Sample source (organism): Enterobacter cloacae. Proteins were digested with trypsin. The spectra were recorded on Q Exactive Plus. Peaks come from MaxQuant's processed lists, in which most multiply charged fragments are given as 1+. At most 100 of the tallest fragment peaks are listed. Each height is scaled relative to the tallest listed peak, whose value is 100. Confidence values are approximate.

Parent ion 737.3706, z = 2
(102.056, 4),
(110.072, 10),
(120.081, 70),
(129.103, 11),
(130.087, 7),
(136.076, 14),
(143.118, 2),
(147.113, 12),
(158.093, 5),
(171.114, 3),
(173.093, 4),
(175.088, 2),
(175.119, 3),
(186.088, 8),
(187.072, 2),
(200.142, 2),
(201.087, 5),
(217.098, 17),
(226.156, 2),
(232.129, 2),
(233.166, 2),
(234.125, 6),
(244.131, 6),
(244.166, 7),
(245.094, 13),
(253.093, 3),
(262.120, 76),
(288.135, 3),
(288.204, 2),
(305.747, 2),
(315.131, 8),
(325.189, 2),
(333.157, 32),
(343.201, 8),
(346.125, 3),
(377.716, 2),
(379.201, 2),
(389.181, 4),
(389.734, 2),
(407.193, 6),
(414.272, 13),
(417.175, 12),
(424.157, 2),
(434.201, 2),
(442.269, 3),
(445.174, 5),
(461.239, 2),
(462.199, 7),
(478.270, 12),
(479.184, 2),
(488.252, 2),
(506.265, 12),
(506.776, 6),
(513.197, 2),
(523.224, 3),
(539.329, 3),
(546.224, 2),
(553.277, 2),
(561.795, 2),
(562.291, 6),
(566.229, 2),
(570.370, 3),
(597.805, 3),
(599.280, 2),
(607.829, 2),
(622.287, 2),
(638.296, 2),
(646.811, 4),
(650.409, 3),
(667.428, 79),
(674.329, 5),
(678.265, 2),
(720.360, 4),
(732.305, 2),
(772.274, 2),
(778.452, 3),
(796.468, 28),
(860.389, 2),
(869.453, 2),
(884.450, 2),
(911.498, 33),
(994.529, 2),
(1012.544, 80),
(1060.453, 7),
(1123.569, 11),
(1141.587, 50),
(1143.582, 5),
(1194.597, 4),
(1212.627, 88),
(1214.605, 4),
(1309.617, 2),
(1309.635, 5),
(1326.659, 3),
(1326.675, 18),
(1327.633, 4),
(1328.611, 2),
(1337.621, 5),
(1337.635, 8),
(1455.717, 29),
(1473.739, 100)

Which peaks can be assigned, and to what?
147.113 → y1 +K
414.272 → y4 +PGL
570.370 → y5 +R
667.428 → y6 +P
796.468 → y7 +E
911.498 → y8 +D
1012.544 → y9 +T
506.776 → y9 2+
1141.587 → y10 +E
1212.627 → y11 +A
1326.659 → y12 +N
262.120 → b2 +FN
333.157 → b3 +A
462.199 → b4 +E
1327.633 → b12
129.103 → y1-H2O
130.087 → y1-NH3
778.452 → y7-H2O
389.734 → y7-H2O 2+
994.529 → y9-H2O
1123.569 → y10-H2O
562.291 → y10-H2O 2+
597.805 → y11-H2O 2+
1309.635 → y12-NH3
245.094 → b2-NH3
445.174 → b4-NH3
546.224 → b5-NH3
1309.617 → b12-H2O
234.125 → a2
434.201 → a4
1473.739 → p
143.118 → internal GL-CO
158.093 → internal NA-CO
171.114 → internal GL
173.093 → internal AE-CO
186.088 → internal NA
201.087 → internal AE
315.131 → internal NAE
346.125 → internal ETD
102.056 → imm E
120.081 → imm F

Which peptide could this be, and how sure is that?
FNAETDEPRPGLK
Assignment confidence: confident

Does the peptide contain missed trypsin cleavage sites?
Zero missed sites.